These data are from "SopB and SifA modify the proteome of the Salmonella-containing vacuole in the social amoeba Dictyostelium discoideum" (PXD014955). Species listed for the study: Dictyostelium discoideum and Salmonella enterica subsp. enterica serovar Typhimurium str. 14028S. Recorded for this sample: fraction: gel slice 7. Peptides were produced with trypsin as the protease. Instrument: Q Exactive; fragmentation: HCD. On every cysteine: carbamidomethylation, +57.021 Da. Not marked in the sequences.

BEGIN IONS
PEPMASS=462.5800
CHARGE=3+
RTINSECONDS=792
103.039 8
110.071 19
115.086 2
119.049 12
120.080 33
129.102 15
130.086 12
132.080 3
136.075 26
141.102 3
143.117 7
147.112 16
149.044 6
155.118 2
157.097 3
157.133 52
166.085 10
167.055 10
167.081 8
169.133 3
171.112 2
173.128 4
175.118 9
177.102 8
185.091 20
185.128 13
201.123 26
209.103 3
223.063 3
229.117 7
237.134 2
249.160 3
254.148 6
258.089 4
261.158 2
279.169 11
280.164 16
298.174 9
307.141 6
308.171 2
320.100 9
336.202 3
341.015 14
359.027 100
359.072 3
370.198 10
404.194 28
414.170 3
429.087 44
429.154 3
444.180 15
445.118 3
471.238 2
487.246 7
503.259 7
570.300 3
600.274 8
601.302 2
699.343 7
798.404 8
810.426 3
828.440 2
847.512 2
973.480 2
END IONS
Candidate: ALDLYAHVVPCK (0.99)
Theoretical neutral mass: 1384.7173 Da | Precursor error: +0.6 ppm | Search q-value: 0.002 | Organism: Dictyostelium discoideum
Assignments:
| m/z | ion |
|---|---|
| 110.071 | imm(H) |
| 129.102 | y1-H2O |
| 130.086 | y1-NH3 |
| 136.075 | imm(Y) |
| 147.112 | y1 |
| 157.133 | a2 |
| 185.128 | b2 |
| 307.141 | y2 |
| 308.171 | int. AHV |
| 336.202 | int. HVV |
| 370.198 | y6 2+ |
| 404.194 | y3 |
| 487.246 | y8 2+ |
| 503.259 | y4 |
| 601.302 | y10 2+ |
| 810.426 | y7 |
| 973.480 | y8 |